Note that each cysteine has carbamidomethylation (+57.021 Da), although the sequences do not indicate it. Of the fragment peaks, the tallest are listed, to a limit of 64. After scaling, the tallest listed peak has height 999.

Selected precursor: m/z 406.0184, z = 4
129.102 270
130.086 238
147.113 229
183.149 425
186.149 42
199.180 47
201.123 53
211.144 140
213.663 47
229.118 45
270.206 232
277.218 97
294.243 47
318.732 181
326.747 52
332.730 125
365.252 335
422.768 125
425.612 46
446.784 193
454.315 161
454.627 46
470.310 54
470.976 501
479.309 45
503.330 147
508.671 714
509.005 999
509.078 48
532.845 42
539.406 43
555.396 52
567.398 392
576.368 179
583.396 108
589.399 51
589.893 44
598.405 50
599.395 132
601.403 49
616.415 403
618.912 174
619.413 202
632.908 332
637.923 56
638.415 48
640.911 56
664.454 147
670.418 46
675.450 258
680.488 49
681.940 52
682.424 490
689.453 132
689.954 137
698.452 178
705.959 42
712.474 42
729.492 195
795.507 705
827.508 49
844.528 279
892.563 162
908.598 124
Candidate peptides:
#1 PLLRALLDIIRSLK (99%)
Modifications: none | Intensity explained: 57% | Cleavages seen: 10 of 13 | Stretches of unproven order: L3-L6
Ions assigned:
129.102: y(1)-H2O+
130.086: y(1)-NH3+
147.113: y(1)+
183.149: a(2)+
201.123: SL internal
211.144: b(2)+
229.118: LD internal
332.730: b(6)++
365.252: y(6)++
422.768: y(7)++
425.612: b(11)+++
446.784: b(8)++
454.315: LLRA internal
454.627: b(12)+++
470.310: IIRS internal
470.976: y(12)+++
479.309: y(8)++
503.330: y(4)+
508.671: y(13)+++
509.005: y(13)+++ M+1
598.405: y(5)-H2O+
616.415: y(5)+
637.923: b(11)++
640.911: y(11)-NH3++
664.454: b(6)+
705.959: y(12)++
712.474: y(6)-NH3+
729.492: y(6)+
827.508: y(7)-NH3+
844.528: y(7)+
892.563: b(8)+

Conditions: Material from Homo sapiens was analysed. Recorded for this sample: strain: U2OS; treatment: hydroxyurea; time: 24 h; extract: His10-SUMO-2 conjugate purification (denaturing). Cleaved with trypsin. Fragmentation was done with HCD.